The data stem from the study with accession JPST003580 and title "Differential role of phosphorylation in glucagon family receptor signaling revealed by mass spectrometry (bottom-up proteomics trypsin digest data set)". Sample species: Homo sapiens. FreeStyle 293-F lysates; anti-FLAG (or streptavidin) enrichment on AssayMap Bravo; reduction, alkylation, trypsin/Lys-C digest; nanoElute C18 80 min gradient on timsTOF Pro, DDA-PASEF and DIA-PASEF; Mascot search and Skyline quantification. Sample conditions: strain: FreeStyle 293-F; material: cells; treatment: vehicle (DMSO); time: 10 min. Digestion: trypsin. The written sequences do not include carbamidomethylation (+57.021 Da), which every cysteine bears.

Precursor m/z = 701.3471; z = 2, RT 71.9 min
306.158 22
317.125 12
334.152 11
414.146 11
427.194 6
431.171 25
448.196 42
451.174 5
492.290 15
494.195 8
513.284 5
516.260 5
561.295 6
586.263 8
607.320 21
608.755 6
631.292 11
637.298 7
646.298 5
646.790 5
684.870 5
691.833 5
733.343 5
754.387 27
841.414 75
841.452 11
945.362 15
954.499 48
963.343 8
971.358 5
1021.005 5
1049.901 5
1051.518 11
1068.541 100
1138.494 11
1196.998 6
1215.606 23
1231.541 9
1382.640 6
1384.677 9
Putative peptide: WFNISFDIFGR
Estimated probability: 99%
Modified residues: none
Mass error: -5.8 ppm
Explained intensity: 69%
Backbone bonds with an ion: 7 of 10
Species: Homo sapiens
Neutral mass: 1400.680 Da
Order not shown by the fragments: I8-R11
Identified fragments: a2 = 306.158 | b2 = 334.152 | b3-NH3 = 431.171 | b3 = 448.196 | y4 = 492.290 | y5 = 607.320 | b5-NH3 = 631.292 | y6 = 754.387 | y7 = 841.414 | y8 = 954.499 | y9-NH3 = 1051.518 | y9 = 1068.541 | y10 = 1215.606